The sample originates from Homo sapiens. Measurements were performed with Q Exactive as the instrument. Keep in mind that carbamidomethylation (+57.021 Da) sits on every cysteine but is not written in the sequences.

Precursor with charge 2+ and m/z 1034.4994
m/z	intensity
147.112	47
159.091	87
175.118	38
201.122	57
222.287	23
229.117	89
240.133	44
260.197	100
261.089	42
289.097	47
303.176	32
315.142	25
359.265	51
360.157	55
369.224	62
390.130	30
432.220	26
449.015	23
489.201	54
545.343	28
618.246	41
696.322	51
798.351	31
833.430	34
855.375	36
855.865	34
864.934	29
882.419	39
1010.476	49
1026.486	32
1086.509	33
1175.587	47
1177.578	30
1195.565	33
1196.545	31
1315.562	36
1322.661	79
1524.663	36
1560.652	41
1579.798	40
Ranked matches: {"DLMEEKFDQVCQWVLK": "near certain"}
Molecular formula: C92H142N22O28S2 | Bonds covered: 11 of 15 | Source protein: Serine/threonine-protein kinase mTOR (MTOR, P42345) | Residues the ladder does not order: D1-L2, D8-V10, C11-Q12
Peak labels:
147.112	47	y1+
159.091	87	immonium W
175.118	38	?
201.122	57	a2+
222.287	23	?
229.117	89	b2+
240.133	44	?
260.197	100	y2+
261.089	42	ME internal
289.097	47	CQ internal
303.176	32	?
315.142	25	QW internal
359.265	51	y3+
360.157	55	b3+
369.224	62	?
390.130	30	MEE internal
432.220	26	?
449.015	23	?
489.201	54	b4+
545.343	28	y4+
618.246	41	b5+
696.322	51	?
798.351	31	?
833.430	34	y6+
855.375	36	b13++
855.865	34	b13++ isotope
864.934	29	?
882.419	39	?
1010.476	49	?
1026.486	32	?
1086.509	33	?
1175.587	47	y9+
1177.578	30	?
1195.565	33	?
1196.545	31	?
1315.562	36	?
1322.661	79	y10+
1524.663	36	?
1560.652	41	?
1579.798	40	y12+